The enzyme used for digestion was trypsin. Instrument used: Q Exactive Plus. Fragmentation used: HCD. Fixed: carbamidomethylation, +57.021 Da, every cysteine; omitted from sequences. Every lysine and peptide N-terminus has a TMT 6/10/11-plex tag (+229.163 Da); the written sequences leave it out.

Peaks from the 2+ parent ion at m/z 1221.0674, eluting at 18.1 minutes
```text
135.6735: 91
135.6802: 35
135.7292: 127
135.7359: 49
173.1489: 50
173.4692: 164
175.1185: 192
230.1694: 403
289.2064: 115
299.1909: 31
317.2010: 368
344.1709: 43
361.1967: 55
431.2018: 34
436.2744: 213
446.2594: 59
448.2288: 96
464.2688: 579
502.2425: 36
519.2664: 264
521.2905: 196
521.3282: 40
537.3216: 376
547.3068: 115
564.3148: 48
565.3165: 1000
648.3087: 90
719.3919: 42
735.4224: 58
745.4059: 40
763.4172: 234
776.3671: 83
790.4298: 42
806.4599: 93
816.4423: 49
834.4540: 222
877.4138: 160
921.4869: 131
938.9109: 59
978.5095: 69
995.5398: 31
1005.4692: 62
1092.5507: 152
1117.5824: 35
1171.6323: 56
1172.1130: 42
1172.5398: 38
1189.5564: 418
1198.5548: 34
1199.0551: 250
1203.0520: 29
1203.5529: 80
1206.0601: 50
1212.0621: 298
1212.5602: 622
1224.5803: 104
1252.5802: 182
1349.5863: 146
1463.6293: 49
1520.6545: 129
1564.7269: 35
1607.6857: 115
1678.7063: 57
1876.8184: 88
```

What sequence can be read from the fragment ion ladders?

For precursor m/z 1221.0674 and charge 2+: neutral mass 2440.120 Da.

Series: y; read from: C-terminus; start: water plus a proton (19.018):
y1 175.1185: +156.1007 = R
y2 361.1967: +186.0782 = W
y3 448.2288: +87.0321 = S
y4 519.2664: +71.0376 = A
y5 648.3087: +129.0423 = E
y6 776.3671: +128.0584 = Q
y7 877.4138: +101.0467 = T
y8 1005.4692: +128.0554 = Q
y10 1189.5564: +184.0872 = a mass that would fit P + S
y11 1349.5863: +160.0299 = C(+57.02)
y12 1463.6293: +114.0430 = N
y13 1520.6545: +57.0252 = G
y14 1607.6857: +87.0312 = S
y15 1678.7063: +71.0206 = A
y17 1876.8184: +198.1121 = a mass that would fit P + T
From the last y ion up to MH+: 564.31 = an unread stretch

b fragments, read from the N-terminus, starting with one proton (1.007):
b1 317.2010: +316.1937 = S with the terminal +229.16
b2 464.2688: +147.0678 = F
b3 565.3165: +101.0477 = T
b5 763.4172: +198.1007 = a mass that would fit P + T
b6 834.4540: +71.0368 = A
b7 921.4869: +87.0329 = S
b8 978.5095: +57.0226 = G
b9 1092.5507: +114.0412 = N
b10 1252.5802: +160.0295 = C(+57.02)
b ion 1564.7269: +312.1467 = an unread stretch

These steps get as far as SFT<198.1007>ASGNC<184.0872>QTQEASWR, leaving the gaps open.

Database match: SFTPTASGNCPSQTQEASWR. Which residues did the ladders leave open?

The gap of 198.1007 is PT, calculated 198.100.
The gap of 184.0872 is PS, calculated 184.085.
The peptide's calculated mass is 2440.128 Da.

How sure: confident, 99%
Peak annotations: 175.1185 y1; 230.1694 intact tag; 289.2064 a1; 317.2010 b1; 344.1709 y2-NH3; 361.1967 y2; 431.2018 y3-NH3; 436.2744 a2; 446.2594 b2-H2O; 448.2288 y3; 464.2688 b2; 502.2425 y4-NH3; 519.2664 y4; 537.3216 a3; 547.3068 b3-H2O; 565.3165 b3; 648.3087 y5; 735.4224 a5; 745.4059 b5-H2O; 763.4172 b5; 776.3671 y6; 806.4599 a6; 816.4423 b6-H2O; 834.4540 b6; 877.4138 y7; 921.4869 b7; 938.9109 y17 2+; 978.5095 b8; 1005.4692 y8; 1092.5507 b9; 1172.5398 y10-NH3; 1189.5564 y10; 1212.0621 p-H2O 2+; 1212.5602 p-NH3 2+; 1224.5803 a10; 1252.5802 b10; 1349.5863 y11; 1463.6293 y12; 1520.6545 y13; 1564.7269 b13; 1607.6857 y14; 1678.7063 y15; 1876.8184 y17